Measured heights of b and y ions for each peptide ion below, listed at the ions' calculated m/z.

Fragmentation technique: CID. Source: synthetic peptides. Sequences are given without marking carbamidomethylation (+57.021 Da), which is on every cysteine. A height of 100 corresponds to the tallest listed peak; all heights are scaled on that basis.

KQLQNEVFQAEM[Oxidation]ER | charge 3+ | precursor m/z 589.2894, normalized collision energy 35
BEGIN PEAKS
mz:175.119 int:2 = y(1)
mz:226.102 int:2 = y(3) 2+
mz:249.655 int:1 = b(4) 2+
mz:257.161 int:1 = b(2)
mz:290.623 int:1 = y(4) 2+
mz:304.162 int:10 = y(2)
mz:326.142 int:9 = y(5) 2+
mz:370.245 int:7 = b(3)
mz:371.198 int:13 = b(6) 2+
mz:390.171 int:15 = y(6) 2+
mz:420.732 int:16 = b(7) 2+
mz:451.197 int:19 = y(3)
mz:463.705 int:61 = y(7) 2+
mz:494.267 int:31 = b(8) 2+
mz:498.303 int:9 = b(4)
mz:513.240 int:5 = y(8) 2+
mz:558.296 int:45 = b(9) 2+
mz:577.761 int:6 = y(9) 2+
mz:580.240 int:56 = y(4)
mz:593.814 int:3 = b(10) 2+
mz:612.346 int:3 = b(5)
mz:634.782 int:7 = y(10) 2+
mz:651.277 int:100 = y(5)
mz:658.336 int:19 = b(11) 2+
mz:698.812 int:4 = y(11) 2+
mz:731.853 int:21 = b(12) 2+
mz:741.389 int:28 = b(6)
mz:755.354 int:6 = y(12) 2+
mz:779.335 int:50 = y(6)
mz:796.375 int:19 = b(13) 2+
mz:819.383 int:5 = y(13) 2+
mz:840.457 int:66 = b(7)
mz:926.404 int:44 = y(7)
mz:987.526 int:22 = b(8)
mz:1025.472 int:3 = y(8)
mz:1115.584 int:5 = b(9)
mz:1154.515 int:1 = y(9)
mz:1186.621 int:1 = b(10)
mz:1268.558 int:1 = y(10)
mz:1315.664 int:1 = b(11)
END PEAKS

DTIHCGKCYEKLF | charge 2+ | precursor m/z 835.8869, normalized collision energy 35
BEGIN PEAKS
mz:279.170 int:1 = y(2)
mz:330.166 int:1 = b(3)
mz:407.265 int:3 = y(3)
mz:430.205 int:1 = y(6) 2+
mz:467.225 int:5 = b(4)
mz:486.705 int:1 = b(8) 2+
mz:494.252 int:1 = y(7) 2+
mz:536.308 int:2 = y(4)
mz:568.237 int:1 = b(9) 2+
mz:602.778 int:1 = y(9) 2+
mz:627.255 int:4 = b(5)
mz:632.758 int:8 = b(10) 2+
mz:671.308 int:14 = y(10) 2+
mz:684.277 int:1 = b(6)
mz:696.805 int:35 = b(11) 2+
mz:699.371 int:2 = y(5)
mz:727.850 int:4 = y(11) 2+
mz:753.347 int:100 = b(12) 2+
mz:778.373 int:15 = y(12) 2+
mz:812.372 int:5 = b(7)
mz:859.402 int:2 = y(6)
mz:972.403 int:1 = b(8)
mz:987.497 int:1 = y(7)
mz:1044.518 int:5 = y(8)
mz:1135.466 int:3 = b(9)
mz:1204.549 int:5 = y(9)
mz:1264.509 int:9 = b(10)
mz:1341.608 int:2 = y(10)
mz:1392.604 int:1 = b(11)
mz:1454.692 int:1 = y(11)
END PEAKS

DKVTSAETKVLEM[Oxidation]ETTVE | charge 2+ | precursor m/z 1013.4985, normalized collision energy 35
BEGIN PEAKS
mz:343.198 int:1 = b(3)
mz:348.177 int:1 = y(3)
mz:444.245 int:5 = b(4)
mz:449.224 int:3 = y(4)
mz:530.288 int:1 = b(10) 2+
mz:531.277 int:2 = b(5)
mz:578.267 int:6 = y(5)
mz:602.314 int:6 = b(6)
mz:648.324 int:3 = y(11) 2+
mz:651.351 int:1 = b(12) 2+
mz:724.869 int:2 = b(13) 2+
mz:725.302 int:5 = y(6)
mz:731.357 int:10 = b(7)
mz:748.363 int:2 = y(13) 2+
mz:789.390 int:7 = b(14) 2+
mz:791.879 int:3 = y(14) 2+
mz:832.405 int:12 = b(8)
mz:839.914 int:26 = b(15) 2+
mz:842.403 int:4 = y(15) 2+
mz:854.345 int:7 = y(7)
mz:890.438 int:43 = b(16) 2+
mz:891.938 int:4 = y(16) 2+
mz:939.972 int:100 = b(17) 2+
mz:955.985 int:26 = y(17) 2+
mz:960.500 int:40 = b(9)
mz:967.429 int:9 = y(8)
mz:1059.568 int:18 = b(10)
mz:1066.497 int:2 = y(9)
mz:1172.652 int:25 = b(11)
mz:1194.592 int:7 = y(10)
mz:1295.640 int:9 = y(11)
mz:1301.695 int:22 = b(12)
mz:1424.682 int:4 = y(12)
mz:1448.730 int:8 = b(13)
mz:1495.720 int:2 = y(13)
mz:1577.773 int:7 = b(14)
mz:1582.752 int:6 = y(14)
mz:1678.820 int:3 = b(15)
mz:1683.799 int:4 = y(15)
mz:1782.868 int:1 = y(16)
END PEAKS

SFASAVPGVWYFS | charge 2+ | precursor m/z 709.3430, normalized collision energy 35
BEGIN PEAKS
mz:235.108 int:2 = b(2)
mz:253.118 int:3 = y(2)
mz:306.145 int:1 = b(3)
mz:393.177 int:2 = b(4)
mz:416.182 int:8 = y(3)
mz:464.214 int:15 = b(5)
mz:563.282 int:88 = b(6)
mz:602.261 int:39 = y(4)
mz:660.335 int:14 = b(7)
mz:758.351 int:2 = y(6)
mz:816.425 int:25 = b(9)
mz:855.404 int:100 = y(7)
mz:954.472 int:16 = y(8)
mz:1002.504 int:16 = b(10)
mz:1112.541 int:1 = y(10)
mz:1165.568 int:13 = b(11)
END PEAKS

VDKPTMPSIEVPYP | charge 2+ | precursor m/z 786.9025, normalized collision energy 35
BEGIN PEAKS
mz:279.134 int:1 = y(2)
mz:343.198 int:1 = b(3)
mz:376.187 int:24 = y(3)
mz:385.199 int:1 = b(7) 2+
mz:440.250 int:1 = b(4)
mz:475.255 int:6 = y(4)
mz:485.257 int:1 = b(9) 2+
mz:541.298 int:1 = b(5)
mz:549.779 int:1 = b(10) 2+
mz:599.313 int:1 = b(11) 2+
mz:604.298 int:1 = y(5)
mz:647.839 int:2 = b(12) 2+
mz:672.339 int:35 = b(6)
mz:679.855 int:7 = y(12) 2+
mz:717.382 int:1 = y(6)
mz:729.371 int:30 = b(13) 2+
mz:737.368 int:22 = y(13) 2+
mz:769.391 int:3 = b(7)
mz:804.414 int:1 = y(7)
mz:856.423 int:2 = b(8)
mz:901.467 int:37 = y(8)
mz:969.507 int:7 = b(9)
mz:1032.507 int:2 = y(9)
mz:1098.550 int:10 = b(10)
mz:1133.555 int:1 = y(10)
mz:1197.618 int:100 = b(11)
mz:1230.608 int:6 = y(11)
mz:1294.671 int:1 = b(12)
mz:1358.702 int:1 = y(12)
mz:1457.734 int:12 = b(13)
END PEAKS

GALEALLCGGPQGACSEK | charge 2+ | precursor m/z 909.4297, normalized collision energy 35
BEGIN PEAKS
mz:276.155 int:1 = y(2)
mz:363.187 int:6 = y(3)
mz:371.193 int:1 = b(4)
mz:442.230 int:4 = b(5)
mz:467.208 int:1 = y(9) 2+
mz:495.719 int:1 = y(10) 2+
mz:523.218 int:19 = y(4)
mz:555.314 int:17 = b(6)
mz:575.734 int:1 = y(11) 2+
mz:594.255 int:7 = y(5)
mz:632.276 int:1 = y(12) 2+
mz:651.277 int:32 = y(6)
mz:668.398 int:27 = b(7)
mz:688.818 int:2 = y(13) 2+
mz:724.337 int:5 = y(14) 2+
mz:779.335 int:1 = y(7)
mz:788.858 int:5 = y(15) 2+
mz:828.428 int:31 = b(8)
mz:845.400 int:5 = y(16) 2+
mz:876.388 int:45 = y(8)
mz:880.919 int:1 = y(17) 2+
mz:885.450 int:18 = b(9)
mz:933.409 int:35 = y(9)
mz:942.471 int:20 = b(10)
mz:990.431 int:75 = y(10)
mz:1039.524 int:1 = b(11)
mz:1150.462 int:100 = y(11)
mz:1167.583 int:20 = b(12)
mz:1224.604 int:6 = b(13)
mz:1263.546 int:47 = y(12)
mz:1295.641 int:19 = b(14)
mz:1376.630 int:12 = y(13)
mz:1447.667 int:7 = y(14)
mz:1455.672 int:11 = b(15)
mz:1542.704 int:4 = b(16)
mz:1576.709 int:1 = y(15)
mz:1671.746 int:9 = b(17)
END PEAKS

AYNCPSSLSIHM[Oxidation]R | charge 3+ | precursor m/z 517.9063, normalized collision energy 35
BEGIN PEAKS
mz:175.119 int:1 = y(1)
mz:230.110 int:1 = y(3) 2+
mz:235.108 int:7 = b(2)
mz:286.652 int:1 = y(4) 2+
mz:322.154 int:1 = y(2)
mz:330.168 int:1 = y(5) 2+
mz:349.151 int:3 = b(3)
mz:386.710 int:1 = y(6) 2+
mz:430.226 int:1 = y(7) 2+
mz:459.213 int:2 = y(3)
mz:473.742 int:1 = y(8) 2+
mz:509.181 int:9 = b(4)
mz:522.269 int:2 = y(9) 2+
mz:572.297 int:1 = y(4)
mz:602.284 int:20 = y(10) 2+
mz:606.234 int:1 = b(5)
mz:615.782 int:1 = b(11) 2+
mz:659.306 int:100 = y(11) 2+
mz:659.329 int:100 = y(5)
mz:693.266 int:1 = b(6)
mz:740.837 int:1 = y(12) 2+
mz:772.413 int:1 = y(6)
mz:780.298 int:1 = b(7)
mz:859.445 int:1 = y(7)
mz:893.382 int:1 = b(8)
mz:946.477 int:1 = y(8)
mz:980.414 int:1 = b(9)
mz:1043.530 int:1 = y(9)
END PEAKS

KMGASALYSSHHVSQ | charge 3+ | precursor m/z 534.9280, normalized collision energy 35
BEGIN PEAKS
mz:147.076 int:1 = y(1)
mz:159.086 int:1 = b(3) 2+
mz:234.108 int:14 = y(2)
mz:238.120 int:1 = b(5) 2+
mz:260.143 int:1 = b(2)
mz:273.639 int:1 = b(6) 2+
mz:304.151 int:1 = y(5) 2+
mz:317.164 int:1 = b(3)
mz:330.181 int:2 = b(7) 2+
mz:333.177 int:2 = y(3)
mz:347.667 int:4 = y(6) 2+
mz:388.201 int:1 = b(4)
mz:391.183 int:5 = y(7) 2+
mz:411.713 int:1 = b(8) 2+
mz:455.229 int:3 = b(9) 2+
mz:470.236 int:4 = y(4)
mz:472.715 int:10 = y(8) 2+
mz:475.233 int:3 = b(5)
mz:529.257 int:10 = y(9) 2+
mz:546.270 int:6 = b(6)
mz:564.775 int:2 = y(10) 2+
mz:567.274 int:2 = b(11) 2+
mz:607.295 int:6 = y(5)
mz:608.291 int:2 = y(11) 2+
mz:635.803 int:25 = b(12) 2+
mz:643.810 int:3 = y(12) 2+
mz:659.354 int:17 = b(7)
mz:672.321 int:36 = y(13) 2+
mz:685.338 int:61 = b(13) 2+
mz:694.327 int:11 = y(6)
mz:728.854 int:77 = b(14) 2+
mz:737.841 int:100 = y(14) 2+
mz:781.359 int:15 = y(7)
mz:822.418 int:5 = b(8)
mz:909.450 int:2 = b(9)
mz:944.422 int:6 = y(8)
mz:996.482 int:1 = b(10)
mz:1057.506 int:1 = y(9)
mz:1128.543 int:1 = y(10)
mz:1133.541 int:1 = b(11)
mz:1215.575 int:1 = y(11)
mz:1270.600 int:1 = b(12)
mz:1343.634 int:1 = y(13)
END PEAKS

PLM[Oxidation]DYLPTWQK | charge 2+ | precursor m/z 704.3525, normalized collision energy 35
BEGIN PEAKS
mz:211.144 int:4 = b(2)
mz:275.171 int:2 = y(2)
mz:330.179 int:1 = y(5) 2+
mz:358.180 int:12 = b(3)
mz:461.251 int:7 = y(3)
mz:468.253 int:1 = y(7) 2+
mz:473.206 int:20 = b(4)
mz:562.298 int:4 = y(4)
mz:599.284 int:9 = y(9) 2+
mz:636.270 int:19 = b(5)
mz:655.826 int:10 = y(10) 2+
mz:659.351 int:100 = y(5)
mz:749.354 int:40 = b(6)
mz:772.435 int:29 = y(6)
mz:846.407 int:2 = b(7)
mz:935.499 int:29 = y(7)
mz:947.454 int:6 = b(8)
mz:1050.526 int:26 = y(8)
mz:1133.534 int:14 = b(9)
mz:1197.561 int:33 = y(9)
mz:1261.592 int:5 = b(10)
mz:1310.645 int:2 = y(10)
END PEAKS

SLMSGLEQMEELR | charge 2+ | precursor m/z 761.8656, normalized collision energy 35
BEGIN PEAKS
mz:288.203 int:15 = y(2)
mz:332.164 int:5 = b(3)
mz:403.197 int:1 = y(6) 2+
mz:417.246 int:25 = y(3)
mz:419.196 int:5 = b(4)
mz:467.719 int:1 = y(7) 2+
mz:476.217 int:3 = b(5)
mz:524.261 int:1 = y(8) 2+
mz:546.288 int:29 = y(4)
mz:552.771 int:1 = y(9) 2+
mz:589.301 int:16 = b(6)
mz:596.287 int:15 = y(10) 2+
mz:661.808 int:100 = y(11) 2+
mz:677.329 int:29 = y(5)
mz:718.344 int:18 = b(7)
mz:718.350 int:18 = y(12) 2+
mz:805.387 int:42 = y(6)
mz:846.403 int:13 = b(8)
mz:934.430 int:75 = y(7)
mz:977.443 int:17 = b(9)
mz:1047.514 int:18 = y(8)
mz:1104.535 int:39 = y(9)
mz:1106.486 int:21 = b(10)
mz:1191.567 int:54 = y(10)
mz:1235.528 int:13 = b(11)
mz:1322.608 int:10 = y(11)
mz:1348.612 int:13 = b(12)
END PEAKS

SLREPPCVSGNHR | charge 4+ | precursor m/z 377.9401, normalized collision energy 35
BEGIN PEAKS
mz:156.593 int:1 = y(2) 2+
mz:161.752 int:1 = y(4) 3+
mz:175.119 int:7 = y(1)
mz:179.116 int:1 = b(3) 2+
mz:201.123 int:13 = b(2)
mz:213.614 int:7 = y(3) 2+
mz:223.786 int:2 = y(6) 3+
mz:242.125 int:5 = y(4) 2+
mz:243.637 int:8 = b(4) 2+
mz:277.129 int:3 = y(7) 3+
mz:285.641 int:34 = y(5) 2+
mz:309.480 int:20 = y(8) 3+
mz:312.178 int:4 = y(2)
mz:335.175 int:90 = y(6) 2+
mz:340.690 int:48 = b(6) 2+
mz:341.831 int:52 = y(9) 3+
mz:357.224 int:19 = b(3)
mz:384.845 int:1 = y(10) 3+
mz:415.190 int:75 = y(7) 2+
mz:420.705 int:36 = b(7) 2+
mz:426.221 int:6 = y(3)
mz:436.879 int:100 = y(11) 3+
mz:445.547 int:8 = b(12) 3+
mz:463.717 int:95 = y(8) 2+
mz:470.239 int:6 = b(8) 2+
mz:474.574 int:11 = y(12) 3+
mz:483.242 int:8 = y(4)
mz:486.267 int:20 = b(4)
mz:512.243 int:15 = y(9) 2+
mz:513.755 int:3 = b(9) 2+
mz:542.266 int:1 = b(10) 2+
mz:570.274 int:13 = y(5)
mz:576.764 int:2 = y(10) 2+
mz:583.320 int:10 = b(5)
mz:599.288 int:1 = b(11) 2+
mz:669.343 int:3 = y(6)
mz:680.373 int:1 = b(6)
mz:829.373 int:1 = y(7)
mz:840.403 int:2 = b(7)
END PEAKS

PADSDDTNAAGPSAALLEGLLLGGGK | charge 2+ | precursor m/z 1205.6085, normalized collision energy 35
BEGIN PEAKS
mz:371.156 int:1 = b(4)
mz:431.261 int:8 = y(5)
mz:486.183 int:10 = b(5)
mz:544.345 int:8 = y(6)
mz:601.210 int:12 = b(6)
mz:606.372 int:1 = y(13) 2+
mz:657.429 int:4 = y(7)
mz:702.258 int:3 = b(7)
mz:714.451 int:20 = y(8)
mz:816.301 int:8 = b(8)
mz:843.493 int:18 = y(9)
mz:887.338 int:13 = b(9)
mz:905.507 int:3 = y(20) 2+
mz:956.578 int:22 = y(10)
mz:958.375 int:20 = b(10)
mz:1015.396 int:7 = b(11)
mz:1064.050 int:2 = y(23) 2+
mz:1069.662 int:16 = y(11)
mz:1112.449 int:2 = b(12)
mz:1121.563 int:3 = y(24) 2+
mz:1140.699 int:18 = y(12)
mz:1211.736 int:2 = y(13)
mz:1270.518 int:6 = b(14)
mz:1298.768 int:2 = y(14)
mz:1341.555 int:5 = b(15)
mz:1395.821 int:47 = y(15)
mz:1452.842 int:100 = y(16)
mz:1454.639 int:22 = b(16)
mz:1523.879 int:47 = y(17)
mz:1567.724 int:5 = b(17)
mz:1594.916 int:16 = y(18)
mz:1696.766 int:10 = b(18)
mz:1708.959 int:8 = y(19)
mz:1753.787 int:1 = b(19)
mz:1810.007 int:11 = y(20)
mz:1866.872 int:4 = b(20)
mz:1925.034 int:6 = y(21)
mz:1979.956 int:4 = b(21)
END PEAKS